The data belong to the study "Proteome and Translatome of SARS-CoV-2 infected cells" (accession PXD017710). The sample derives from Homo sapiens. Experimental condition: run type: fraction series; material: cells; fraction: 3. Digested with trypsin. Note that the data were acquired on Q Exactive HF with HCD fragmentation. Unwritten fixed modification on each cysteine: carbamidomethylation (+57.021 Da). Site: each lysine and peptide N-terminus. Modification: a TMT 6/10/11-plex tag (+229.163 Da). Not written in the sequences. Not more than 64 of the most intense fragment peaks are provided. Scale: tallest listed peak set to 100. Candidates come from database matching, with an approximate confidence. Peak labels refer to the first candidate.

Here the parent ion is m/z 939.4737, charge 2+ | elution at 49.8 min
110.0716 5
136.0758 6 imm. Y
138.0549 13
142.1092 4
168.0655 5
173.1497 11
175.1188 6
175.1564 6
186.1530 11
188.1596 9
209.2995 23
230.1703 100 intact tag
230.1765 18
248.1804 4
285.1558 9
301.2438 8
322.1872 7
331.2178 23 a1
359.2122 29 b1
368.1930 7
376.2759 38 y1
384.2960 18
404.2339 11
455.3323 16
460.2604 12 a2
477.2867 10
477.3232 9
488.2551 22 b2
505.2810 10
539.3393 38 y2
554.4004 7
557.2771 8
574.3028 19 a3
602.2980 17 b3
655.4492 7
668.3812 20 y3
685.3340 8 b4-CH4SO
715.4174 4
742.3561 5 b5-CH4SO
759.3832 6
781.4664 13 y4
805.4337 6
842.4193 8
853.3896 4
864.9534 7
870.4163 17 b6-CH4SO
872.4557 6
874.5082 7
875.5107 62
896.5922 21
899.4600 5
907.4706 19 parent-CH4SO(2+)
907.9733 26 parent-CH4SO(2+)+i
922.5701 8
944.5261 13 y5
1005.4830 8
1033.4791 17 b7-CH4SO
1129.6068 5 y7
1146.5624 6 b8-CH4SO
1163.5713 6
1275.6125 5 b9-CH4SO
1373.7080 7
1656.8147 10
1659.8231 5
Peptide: EENM[+15.9949]GQYIEYK
Probability: 99%
Chemical formula: C77[13C]8H130N16[15N]2O27S; Mass error: +2.4 ppm; Intensity explained: 52%; Bonds covered: 9 of 10; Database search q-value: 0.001; Protein match: 15-hydroxyprostaglandin dehydrogenase [NAD(+)] (HPGD, P15428); Residues: 197-207; Measured neutral mass: 1876.933 Da